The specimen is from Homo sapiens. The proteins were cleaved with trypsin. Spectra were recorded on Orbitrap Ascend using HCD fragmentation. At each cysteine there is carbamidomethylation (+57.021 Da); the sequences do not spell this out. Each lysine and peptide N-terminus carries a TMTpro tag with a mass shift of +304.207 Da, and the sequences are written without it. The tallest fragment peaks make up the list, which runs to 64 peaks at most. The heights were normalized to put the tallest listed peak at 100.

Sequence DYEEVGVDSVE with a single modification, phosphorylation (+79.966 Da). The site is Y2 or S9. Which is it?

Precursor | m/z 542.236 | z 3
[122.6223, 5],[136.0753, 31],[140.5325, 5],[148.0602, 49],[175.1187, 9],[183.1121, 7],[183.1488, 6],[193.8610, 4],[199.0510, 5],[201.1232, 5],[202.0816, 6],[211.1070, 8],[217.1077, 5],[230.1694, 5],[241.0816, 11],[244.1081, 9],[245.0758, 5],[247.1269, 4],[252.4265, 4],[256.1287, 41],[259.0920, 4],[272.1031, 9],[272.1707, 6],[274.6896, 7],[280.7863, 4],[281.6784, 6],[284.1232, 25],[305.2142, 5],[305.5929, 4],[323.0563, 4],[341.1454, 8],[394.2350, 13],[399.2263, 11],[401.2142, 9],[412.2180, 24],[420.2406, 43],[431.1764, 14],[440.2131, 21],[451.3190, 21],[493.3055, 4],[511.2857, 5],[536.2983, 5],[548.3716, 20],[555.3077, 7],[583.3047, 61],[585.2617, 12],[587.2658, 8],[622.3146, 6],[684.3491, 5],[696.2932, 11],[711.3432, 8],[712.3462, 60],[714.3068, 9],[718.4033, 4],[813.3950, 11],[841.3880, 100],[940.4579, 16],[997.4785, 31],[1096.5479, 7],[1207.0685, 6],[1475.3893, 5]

b2 at 583.3047, b3 at 712.3462 and b4 at 841.3880 can be matched with the modification on S9, but not with it on Y2. S9 bears the modification, and the peptide is DYEEVGVDS[Phospho]VE.

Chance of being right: 0.99
Marked peaks: 136.0753 [Y immonium] | 148.0602 [y1] | 241.0816 [internal EE-H2O] | 247.1269 [y2] | 259.0920 [internal EE] | 305.2142 [cleaved tag] | 420.2406 [b1] | 431.1764 [y4-H3PO4] | 555.3077 [a2] | 583.3047 [b2] | 587.2658 [y6-H3PO4] | 684.3491 [a3] | 712.3462 [b3] | 813.3950 [a4] | 841.3880 [b4] | 940.4579 [b5] | 997.4785 [b6] | 1096.5479 [b7]